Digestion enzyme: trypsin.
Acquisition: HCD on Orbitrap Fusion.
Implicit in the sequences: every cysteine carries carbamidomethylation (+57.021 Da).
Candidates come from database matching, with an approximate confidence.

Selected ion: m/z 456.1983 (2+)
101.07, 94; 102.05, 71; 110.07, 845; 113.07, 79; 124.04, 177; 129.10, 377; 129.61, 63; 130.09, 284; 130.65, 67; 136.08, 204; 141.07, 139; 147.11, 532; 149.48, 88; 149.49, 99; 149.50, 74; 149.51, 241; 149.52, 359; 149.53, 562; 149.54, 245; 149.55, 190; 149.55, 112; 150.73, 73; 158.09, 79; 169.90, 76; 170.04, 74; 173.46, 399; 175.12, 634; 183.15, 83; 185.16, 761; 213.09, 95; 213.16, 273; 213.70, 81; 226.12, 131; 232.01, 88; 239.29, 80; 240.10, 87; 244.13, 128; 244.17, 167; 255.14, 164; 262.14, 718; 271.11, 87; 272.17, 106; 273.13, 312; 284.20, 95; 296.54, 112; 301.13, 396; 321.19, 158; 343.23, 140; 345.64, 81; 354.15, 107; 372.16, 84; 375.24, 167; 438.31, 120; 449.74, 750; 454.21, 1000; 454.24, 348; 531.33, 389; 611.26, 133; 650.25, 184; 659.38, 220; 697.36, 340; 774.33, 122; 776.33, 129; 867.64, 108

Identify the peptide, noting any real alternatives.
HYAYDDK
Certainty: 99%

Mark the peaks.
147.11 (y1), 262.14 (y2), 611.26 (y5), 774.33 (y6), 301.13 (b2), 372.16 (b3), 650.25 (b5), 129.10 (y1-H2O), 130.09 (y1-NH3), 244.13 (y2-H2O), 354.15 (b3-H2O), 273.13 (a2), 110.07 (Imm-H), 136.08 (Imm-Y)

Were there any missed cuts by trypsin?
Zero missed sites.

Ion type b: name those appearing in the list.
b2, b3 and b5.

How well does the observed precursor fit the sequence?
The m/z calculates to 456.1983, so the error is -0.1 ppm.

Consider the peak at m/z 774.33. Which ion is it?
Ion y6 is the peak at m/z 774.33: the last 6 residues (YAYDDK), charge 1+.